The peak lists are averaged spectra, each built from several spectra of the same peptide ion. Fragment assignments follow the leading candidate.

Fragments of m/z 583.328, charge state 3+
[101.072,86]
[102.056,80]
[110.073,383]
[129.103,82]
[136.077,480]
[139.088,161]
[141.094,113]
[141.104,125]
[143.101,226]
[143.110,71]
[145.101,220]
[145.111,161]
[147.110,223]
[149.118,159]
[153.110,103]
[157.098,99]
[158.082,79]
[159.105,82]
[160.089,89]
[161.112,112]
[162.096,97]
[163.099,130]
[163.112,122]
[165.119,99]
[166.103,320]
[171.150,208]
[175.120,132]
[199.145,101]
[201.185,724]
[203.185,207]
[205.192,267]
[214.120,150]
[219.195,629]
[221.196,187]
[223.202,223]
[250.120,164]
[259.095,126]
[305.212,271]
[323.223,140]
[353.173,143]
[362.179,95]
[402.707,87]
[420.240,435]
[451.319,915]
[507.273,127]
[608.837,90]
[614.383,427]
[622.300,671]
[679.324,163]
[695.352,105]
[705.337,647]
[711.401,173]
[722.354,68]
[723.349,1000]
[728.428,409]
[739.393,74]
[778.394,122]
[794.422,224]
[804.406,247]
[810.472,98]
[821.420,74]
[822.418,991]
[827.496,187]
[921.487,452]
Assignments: 136.077 Imm-Y, 171.150 internal VV-28, 199.145 internal VV, 214.120 internal VN, 305.212 tag ion, 420.240 b1, 451.319 y1, 507.273 b2, 614.383 y2, 622.300 b3, 695.352 a4, 705.337 b4-18, 711.401 y3-17, 723.349 b4, 728.428 y3, 794.422 a5, 804.406 b5-18, 810.472 y4-17, 822.418 b5, 827.496 y4, 921.487 b6
Match: [+304.2054]-DSDTVVVNYK[+304.2054]
Estimated confidence: 99%
Runners-up: none found
Mods: an iTRAQ 8-plex tag on the N-terminus and an iTRAQ 8-plex tag on K10
Theoretical neutral mass: 1746.9613 Da
Explained intensity: 54%
Bonds covered: 9 of 9
Residues whose order the peaks leave open: none

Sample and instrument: The sample derives from Escherichia coli. Fragment ions were generated by HCD.